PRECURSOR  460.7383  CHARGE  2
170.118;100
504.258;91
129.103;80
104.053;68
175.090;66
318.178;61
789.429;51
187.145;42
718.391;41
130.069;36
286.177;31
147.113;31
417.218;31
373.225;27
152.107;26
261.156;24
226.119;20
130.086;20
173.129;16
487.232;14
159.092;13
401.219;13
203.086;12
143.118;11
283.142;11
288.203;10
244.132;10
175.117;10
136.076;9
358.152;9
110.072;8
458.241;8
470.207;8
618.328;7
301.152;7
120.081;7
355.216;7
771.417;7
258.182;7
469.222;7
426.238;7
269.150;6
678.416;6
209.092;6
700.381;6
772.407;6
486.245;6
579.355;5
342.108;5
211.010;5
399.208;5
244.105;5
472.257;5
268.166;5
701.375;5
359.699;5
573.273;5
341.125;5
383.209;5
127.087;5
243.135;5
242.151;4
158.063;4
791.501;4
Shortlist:
1. MAK(hib)WGNK - 0.90
PTMs: hydroxyisobutyrylation on K3
Cleavages seen: 6 of 6
From protein: Glutathione S-transferase Mu 5 (Gstm5, P48774)
Location: 215-221
Taxon: Mus musculus
Observed mass: 919.462 Da
Fragment annotation:
* 147.113 = y(1)
* 261.156 = y(2)
* 318.178 = y(3)
* 504.258 = y(4)
* 718.391 = y(5)
* 359.699 = y(5) 2+
* 789.429 = y(6)
* 203.086 = b(2)
* 417.218 = b(3)
* 129.103 = y(1)-H2O
* 130.086 = y(1)-NH3
* 244.132 = y(2)-NH3
* 301.152 = y(3)-NH3
* 486.245 = y(4)-H2O
* 487.232 = y(4)-NH3
* 772.407 = y(6)-NH3
* 399.208 = b(3)-H2O
* 175.090 = a(2)
* 258.182 = int. AK(hib)-CO
* 286.177 = int. AK(hib)
* 358.152 = int. WGN
* 373.225 = int. K(hib)W-CO
* 401.219 = int. K(hib)W
* 458.241 = int. K(hib)WG
* 472.257 = int. AK(hib)W
* 104.053 = imm. M
* 159.092 = imm. W

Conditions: Sample species: Mus musculus. The peptides come from proteins digested with trypsin. MS/MS on Q Exactive Plus, fragmentation by HCD.